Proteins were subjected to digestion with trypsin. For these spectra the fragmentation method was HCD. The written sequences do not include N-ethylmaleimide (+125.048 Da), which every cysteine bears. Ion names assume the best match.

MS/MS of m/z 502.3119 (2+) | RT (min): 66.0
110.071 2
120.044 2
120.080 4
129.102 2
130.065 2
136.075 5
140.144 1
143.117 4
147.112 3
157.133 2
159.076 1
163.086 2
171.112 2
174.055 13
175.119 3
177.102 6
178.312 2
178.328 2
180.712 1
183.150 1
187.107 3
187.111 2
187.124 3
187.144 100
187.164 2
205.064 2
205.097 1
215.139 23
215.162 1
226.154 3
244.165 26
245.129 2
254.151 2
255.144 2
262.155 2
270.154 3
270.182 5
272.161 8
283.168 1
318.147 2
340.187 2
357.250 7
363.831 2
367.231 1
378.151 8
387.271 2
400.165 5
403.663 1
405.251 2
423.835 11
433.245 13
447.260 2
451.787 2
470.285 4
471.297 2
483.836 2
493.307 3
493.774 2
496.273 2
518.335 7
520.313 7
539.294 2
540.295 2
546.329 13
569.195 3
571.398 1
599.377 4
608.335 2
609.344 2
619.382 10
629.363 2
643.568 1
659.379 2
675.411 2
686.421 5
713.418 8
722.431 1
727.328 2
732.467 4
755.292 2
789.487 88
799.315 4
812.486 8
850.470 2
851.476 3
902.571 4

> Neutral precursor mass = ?
Evaluating 2 × (m/z − 1.00728) gives 1002.609 Da.

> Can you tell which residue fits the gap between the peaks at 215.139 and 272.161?
A difference of 57.022 is observed; it matches glycine (G), residue mass 57.021.

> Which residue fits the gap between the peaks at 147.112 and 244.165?
Taking the difference yields 97.053, in agreement with proline (P), residue mass 97.053.

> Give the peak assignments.
147.112,y1
244.165,y2
357.250,y3
520.313,y4
619.382,y5
732.467,y6
789.487,y7
902.571,y8
451.787,y8++
215.139,b2
272.161,b3
129.102,y1-H2O
226.154,y2-H2O
254.151,b3-H2O
367.231,b4-H2O
629.363,b6-H2O
187.144,a2
493.307,precursor-H2O++
143.117,internal-LG-CO
171.112,internal-LG
270.182,internal-GLV
433.245,internal-GLVY
136.075,imm Y

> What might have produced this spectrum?
  TLGLVYIPK, confident, 99%

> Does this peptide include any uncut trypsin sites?
It has none.

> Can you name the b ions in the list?
b2 and b3.

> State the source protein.
Uncharacterized protein (AAT19DRAFT_12120, A0A2T0AFC7, Rhodotorula toruloides), residues 350 to 358.